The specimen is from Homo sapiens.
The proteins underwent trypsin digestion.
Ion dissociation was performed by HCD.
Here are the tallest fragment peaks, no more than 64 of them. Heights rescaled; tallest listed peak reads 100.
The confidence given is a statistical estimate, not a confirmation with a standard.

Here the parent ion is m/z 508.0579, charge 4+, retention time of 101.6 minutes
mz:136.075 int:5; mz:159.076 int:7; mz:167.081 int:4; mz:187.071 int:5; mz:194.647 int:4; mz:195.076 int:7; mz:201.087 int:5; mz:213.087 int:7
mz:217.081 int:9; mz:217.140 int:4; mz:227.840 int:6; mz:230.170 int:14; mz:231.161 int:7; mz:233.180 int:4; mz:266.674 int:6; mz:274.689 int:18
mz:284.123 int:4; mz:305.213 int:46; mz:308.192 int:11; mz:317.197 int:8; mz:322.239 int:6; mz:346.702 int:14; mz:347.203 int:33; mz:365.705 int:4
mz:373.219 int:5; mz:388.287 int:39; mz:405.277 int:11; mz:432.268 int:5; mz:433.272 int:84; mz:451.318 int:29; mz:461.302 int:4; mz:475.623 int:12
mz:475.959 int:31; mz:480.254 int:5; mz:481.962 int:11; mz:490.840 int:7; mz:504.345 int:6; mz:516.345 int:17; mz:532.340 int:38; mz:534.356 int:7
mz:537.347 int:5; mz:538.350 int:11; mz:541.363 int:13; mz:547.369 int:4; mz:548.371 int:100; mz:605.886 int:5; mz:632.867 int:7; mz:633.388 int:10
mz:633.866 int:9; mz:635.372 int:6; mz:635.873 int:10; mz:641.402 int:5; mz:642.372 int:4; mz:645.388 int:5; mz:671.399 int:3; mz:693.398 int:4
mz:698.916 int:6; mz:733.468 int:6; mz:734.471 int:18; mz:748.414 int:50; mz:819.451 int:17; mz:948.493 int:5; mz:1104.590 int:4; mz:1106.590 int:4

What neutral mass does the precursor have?
2028.202 Da, the result of (m/z minus 1.00728) times 4.

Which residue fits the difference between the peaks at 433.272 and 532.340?
Observed difference: 99.068. Matching residue: valine (V). Residue mass: 99.068.

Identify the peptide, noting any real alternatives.
(+304.21)-QVTDAETK(+304.21)PK(+304.21) (almost certain)

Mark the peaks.
159.076 DA-CO internal
187.071 DA internal
201.087 AE internal
217.081 TD internal
274.689 y2²⁺
305.213 whole tag
405.277 a1
433.272 b1
451.318 y1
490.840 y3²⁺
504.345 a2
516.345 TK(+304.21)-H2O internal
532.340 b2
534.356 TK(+304.21) internal
541.363 y4²⁺
548.371 y2
605.886 y5²⁺
633.388 b3
641.402 y6²⁺
698.916 y7²⁺
748.414 b4
819.451 b5
948.493 b6

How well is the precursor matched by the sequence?
The calculated value is m/z 508.0582, and the resulting error is -0.6 ppm.

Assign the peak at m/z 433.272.
m/z 433.272 is identified as b1, representing the first residue (Q), charge 1+.